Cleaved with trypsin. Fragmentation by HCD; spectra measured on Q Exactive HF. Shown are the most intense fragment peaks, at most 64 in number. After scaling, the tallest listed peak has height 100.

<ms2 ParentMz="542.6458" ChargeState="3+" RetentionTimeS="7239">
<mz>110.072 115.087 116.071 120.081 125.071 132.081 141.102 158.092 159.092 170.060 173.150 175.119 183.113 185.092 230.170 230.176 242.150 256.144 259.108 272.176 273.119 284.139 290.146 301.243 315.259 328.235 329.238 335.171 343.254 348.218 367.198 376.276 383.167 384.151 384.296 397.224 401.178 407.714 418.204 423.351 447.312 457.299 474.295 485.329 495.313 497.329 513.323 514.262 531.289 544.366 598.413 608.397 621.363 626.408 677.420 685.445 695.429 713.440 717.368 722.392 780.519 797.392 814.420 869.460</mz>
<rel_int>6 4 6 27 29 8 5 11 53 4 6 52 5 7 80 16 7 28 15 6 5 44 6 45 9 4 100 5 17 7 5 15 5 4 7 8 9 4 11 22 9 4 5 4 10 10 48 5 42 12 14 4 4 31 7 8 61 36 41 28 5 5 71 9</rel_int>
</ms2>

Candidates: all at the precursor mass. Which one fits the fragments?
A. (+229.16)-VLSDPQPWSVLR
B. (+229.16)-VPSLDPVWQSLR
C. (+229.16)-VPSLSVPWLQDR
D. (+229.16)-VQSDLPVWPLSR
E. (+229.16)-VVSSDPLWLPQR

Result: C, (+229.16)-VPSLSVPWLQDR. The matched b and y ions number 3 for A, 4 for B, 11 for C, 3 for D and 3 for E.

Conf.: 99%
Assignments: 329.238 = b1 | 230.170 = intact tag | 814.420 = y6 | 695.429 = b5-H2O | 159.092 = imm(W) | 175.119 = y1 | 513.323 = b3 | 301.243 = a1 | 284.139 = internal PW | 531.289 = y4 | 717.368 = y5 | 713.440 = b5 | 626.408 = b4 | 256.144 = internal PW-CO | 598.413 = a4 | 158.092 = y1-NH3 | 418.204 = y3 | 495.313 = b3-H2O | 401.178 = y3-NH3 | 397.224 = internal PWL | 685.445 = a5 | 242.150 = internal LQ | 185.092 = internal PS | 290.146 = y2 | 514.262 = y4-NH3 | 797.392 = y6-NH3 | 273.119 = y2-NH3 | 485.329 = a3 | 407.714 = y6²⁺ | 608.397 = b4-H2O